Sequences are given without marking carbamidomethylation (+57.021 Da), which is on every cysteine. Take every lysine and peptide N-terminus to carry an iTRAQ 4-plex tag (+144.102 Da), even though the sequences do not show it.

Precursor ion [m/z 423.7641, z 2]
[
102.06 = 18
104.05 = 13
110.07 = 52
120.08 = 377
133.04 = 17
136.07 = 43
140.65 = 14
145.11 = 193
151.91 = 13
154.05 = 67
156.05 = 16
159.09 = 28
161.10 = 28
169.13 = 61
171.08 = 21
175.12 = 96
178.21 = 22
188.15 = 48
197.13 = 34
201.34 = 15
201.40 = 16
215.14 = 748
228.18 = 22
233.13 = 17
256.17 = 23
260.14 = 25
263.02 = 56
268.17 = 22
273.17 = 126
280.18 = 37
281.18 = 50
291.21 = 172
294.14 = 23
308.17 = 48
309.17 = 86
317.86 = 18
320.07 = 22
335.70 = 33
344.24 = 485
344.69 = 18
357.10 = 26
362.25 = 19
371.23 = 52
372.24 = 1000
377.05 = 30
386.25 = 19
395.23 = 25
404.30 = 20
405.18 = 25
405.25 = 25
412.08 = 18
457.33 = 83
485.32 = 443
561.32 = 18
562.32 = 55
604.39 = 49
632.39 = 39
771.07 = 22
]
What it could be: {"AGVIFPV": "70%"}
Neutral mass: 845.514 Da
Assigned peaks: immonium F at 120.08, whole tag at 145.11, a1 at 188.15, y2-18 at 197.13, y2 at 215.14, b2 at 273.17, a3 at 344.24, b3 at 372.24, a4 at 457.33, b4 at 485.32, a5 at 604.39, b5 at 632.39

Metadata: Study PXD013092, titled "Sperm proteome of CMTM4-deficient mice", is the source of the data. organism=Mus musculus. Pooled sperm proteins reduced with DTT, alkylated with iodoacetamide, trypsin digested overnight, iTRAQ labelled; analysed on a Q Exactive. The sample: material: sperm; itraq mix: Cmtm4 knockout and wild type. The digestion used trypsin. The instrument was Q Exactive.